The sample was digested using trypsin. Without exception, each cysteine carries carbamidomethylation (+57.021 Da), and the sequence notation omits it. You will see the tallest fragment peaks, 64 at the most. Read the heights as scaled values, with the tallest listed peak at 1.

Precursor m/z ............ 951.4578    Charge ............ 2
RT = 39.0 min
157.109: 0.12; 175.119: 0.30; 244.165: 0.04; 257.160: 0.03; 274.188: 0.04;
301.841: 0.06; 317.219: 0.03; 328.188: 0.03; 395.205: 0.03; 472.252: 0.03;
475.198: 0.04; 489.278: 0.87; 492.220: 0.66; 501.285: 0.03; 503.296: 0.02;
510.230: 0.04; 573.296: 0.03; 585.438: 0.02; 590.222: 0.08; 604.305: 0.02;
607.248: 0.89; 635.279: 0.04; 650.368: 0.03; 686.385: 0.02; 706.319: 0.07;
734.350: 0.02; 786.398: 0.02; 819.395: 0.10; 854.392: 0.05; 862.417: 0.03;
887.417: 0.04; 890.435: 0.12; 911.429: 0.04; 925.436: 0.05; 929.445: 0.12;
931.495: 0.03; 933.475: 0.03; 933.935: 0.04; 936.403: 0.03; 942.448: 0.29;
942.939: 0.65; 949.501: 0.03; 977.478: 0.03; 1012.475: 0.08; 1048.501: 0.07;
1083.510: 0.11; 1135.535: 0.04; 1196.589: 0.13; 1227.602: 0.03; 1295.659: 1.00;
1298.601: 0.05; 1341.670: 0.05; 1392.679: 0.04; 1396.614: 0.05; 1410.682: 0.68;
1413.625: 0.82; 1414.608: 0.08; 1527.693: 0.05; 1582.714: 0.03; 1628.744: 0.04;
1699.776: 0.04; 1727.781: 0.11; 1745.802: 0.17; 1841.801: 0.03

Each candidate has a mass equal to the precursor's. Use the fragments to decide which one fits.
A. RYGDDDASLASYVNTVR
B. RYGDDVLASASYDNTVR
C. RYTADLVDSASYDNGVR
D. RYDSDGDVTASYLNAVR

Selected: B, RYGDDVLASASYDNTVR. Counting the matched b and y ions gives 13 for A, 26 for B, 6 for C and 7 for D.

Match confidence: secure
Annotated peaks:
- y(1), 175.119
- y(2), 274.188
- y(4), 489.278
- y(5), 604.305
- y(7), 854.392
- y(8), 925.436
- y(9), 1012.475
- y(10), 1083.510
- y(11), 1196.589
- y(12), 1295.659
- y(13), 1410.682
- y(15), 1582.714
- y(16), 1745.802
- b(4), 492.220
- b(5), 607.248
- b(6), 706.319
- b(7), 819.395
- b(8), 890.435
- b(9), 977.478
- b(10), 1048.501
- b(11), 1135.535
- b(12), 1298.601
- b(13), 1413.625
- b(14), 1527.693
- b(15), 1628.744
- b(16), 1727.781
- y(1)-H2O, 157.109
- y(2)-NH3, 257.160
- y(4)-NH3, 472.252
- y(13)-H2O, 1392.679
- b(4)-NH3, 475.198
- b(5)-NH3, 590.222
- b(13)-NH3, 1396.614
- parent-H2O²⁺, 942.448
- parent-NH3²⁺, 942.939
- internal-DVL, 328.188